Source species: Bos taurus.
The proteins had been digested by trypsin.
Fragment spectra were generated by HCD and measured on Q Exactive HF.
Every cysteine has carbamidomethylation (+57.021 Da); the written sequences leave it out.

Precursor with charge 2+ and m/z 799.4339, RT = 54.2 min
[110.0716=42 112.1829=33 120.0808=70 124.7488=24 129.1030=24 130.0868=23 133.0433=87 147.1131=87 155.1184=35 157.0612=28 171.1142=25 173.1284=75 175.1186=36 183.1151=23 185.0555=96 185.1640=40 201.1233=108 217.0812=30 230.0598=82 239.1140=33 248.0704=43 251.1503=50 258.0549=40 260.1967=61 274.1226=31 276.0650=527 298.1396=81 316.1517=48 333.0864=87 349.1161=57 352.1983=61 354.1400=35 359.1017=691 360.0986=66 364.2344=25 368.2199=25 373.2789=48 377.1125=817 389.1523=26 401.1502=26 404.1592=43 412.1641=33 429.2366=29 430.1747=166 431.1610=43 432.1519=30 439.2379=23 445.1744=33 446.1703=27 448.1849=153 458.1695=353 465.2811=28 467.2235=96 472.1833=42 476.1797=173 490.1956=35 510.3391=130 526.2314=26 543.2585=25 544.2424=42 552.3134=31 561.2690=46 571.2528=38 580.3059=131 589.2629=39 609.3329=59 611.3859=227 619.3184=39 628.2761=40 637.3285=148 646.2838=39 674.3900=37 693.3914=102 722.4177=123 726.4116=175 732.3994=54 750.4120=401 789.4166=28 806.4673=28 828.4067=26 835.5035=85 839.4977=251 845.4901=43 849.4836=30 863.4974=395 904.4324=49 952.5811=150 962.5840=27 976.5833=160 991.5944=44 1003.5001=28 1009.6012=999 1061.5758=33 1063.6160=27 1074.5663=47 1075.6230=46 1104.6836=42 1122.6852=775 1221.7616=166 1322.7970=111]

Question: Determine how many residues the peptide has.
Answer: Number of residues: 14.

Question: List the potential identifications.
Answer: CDTVLGLLDTHLIK
ID confidence: near certain

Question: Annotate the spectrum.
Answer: {"1009.6012": "y9+", "377.1125": "b3+", "1122.6852": "y10+", "359.1017": "b3-H2O+", "276.0650": "b2+", "458.1695": "b4-H2O+", "839.4977": "y7+", "611.3859": "y5+", "726.4116": "y6+", "476.1797": "b4+", "1221.7616": "y11+", "448.1849": "a4+", "952.5811": "y8+", "510.3391": "y4+", "1322.7970": "y12+", "201.1233": "int(TV)", "467.2235": "int(LDTH)", "133.0433": "a1+", "147.1131": "y1+", "298.1396": "int(DTV-H2O)", "173.1284": "int(TV-CO)", "260.1967": "y2+", "352.1983": "int(THL)", "349.1161": "a3+", "251.1503": "int(HL)", "373.2789": "y3+", "316.1517": "int(DTV)", "561.2690": "a5+", "991.5944": "y9-H2O+", "248.0704": "a2+", "1104.6836": "y10-H2O+", "110.0716": "imm(H)", "628.2761": "b6-H2O+", "258.0549": "b2-H2O+", "589.2629": "b5+", "646.2838": "b6+", "571.2528": "b5-H2O+", "354.1400": "int(DTH)", "239.1140": "int(TH)", "217.0812": "int(DT)", "429.2366": "int(DTVL)", "465.2811": "int(THLI)", "171.1142": "int(LG)", "364.2344": "int(HLI)", "129.1030": "y1-H2O+", "130.0868": "y1-NH3+"}

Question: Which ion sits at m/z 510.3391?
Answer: Peak at m/z 510.3391, assigned y4+: the last 4 residues (HLIK), charge 1+.

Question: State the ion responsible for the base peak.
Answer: You are looking at y9+ at m/z 1009.6012, which corresponds to the last 9 residues (GLLDTHLIK), charge 1+.

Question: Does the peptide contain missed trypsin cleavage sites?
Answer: No, none.